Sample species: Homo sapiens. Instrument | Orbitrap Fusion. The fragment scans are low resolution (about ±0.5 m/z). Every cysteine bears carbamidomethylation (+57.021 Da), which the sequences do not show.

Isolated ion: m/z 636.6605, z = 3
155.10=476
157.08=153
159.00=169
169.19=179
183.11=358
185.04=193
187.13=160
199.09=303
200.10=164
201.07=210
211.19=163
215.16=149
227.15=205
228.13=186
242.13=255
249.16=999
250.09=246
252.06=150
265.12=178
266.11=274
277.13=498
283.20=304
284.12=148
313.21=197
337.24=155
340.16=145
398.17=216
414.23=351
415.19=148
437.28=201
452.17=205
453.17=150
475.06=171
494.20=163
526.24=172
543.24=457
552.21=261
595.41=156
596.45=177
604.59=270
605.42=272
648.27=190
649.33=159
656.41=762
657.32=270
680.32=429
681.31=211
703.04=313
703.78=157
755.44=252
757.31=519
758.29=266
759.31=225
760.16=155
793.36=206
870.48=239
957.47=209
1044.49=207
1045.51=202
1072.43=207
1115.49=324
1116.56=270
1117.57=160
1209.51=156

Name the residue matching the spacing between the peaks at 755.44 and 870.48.
Gap of 115.04 observed, consistent with residue mass 115.03 for aspartate (D).

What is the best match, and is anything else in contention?
GPPIEDAIASSDVLETASK(+8.01)
Confidence: 99%

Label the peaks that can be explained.
656.41 [y6+]; 155.10 [y1+ or b2+]; 543.24 [y5+]; 680.32 [b7+]; 183.11 [b4++]; 414.23 [y4+]; 1115.49 [y11+]; 657.32 [y6+ 13C]; 1116.56 [y11+ 13C]; 242.13 [y2+]; 755.44 [y7+]; 870.48 [y8+]; 681.31 [b7+ 13C]; 957.47 [y9+]; 1044.49 [y10+]; 793.36 [b8+]; 313.21 [y3+]; 526.24 [y5-NH3+]; 494.20 [b5+]; 337.24 [a4+]; 157.08 [y3++]; 252.06 [b3+]

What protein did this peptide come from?
HBS1-like protein (HBS1L, Q9Y450), residues 196 to 214.

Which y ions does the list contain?
y2, y3, y4, y5, y6, y7, y8, y9, y10 and y11.

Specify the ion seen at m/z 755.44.
The peak at m/z 755.44 belongs to y7+, i.e. the last 7 residues (VLETASK), charge 1+.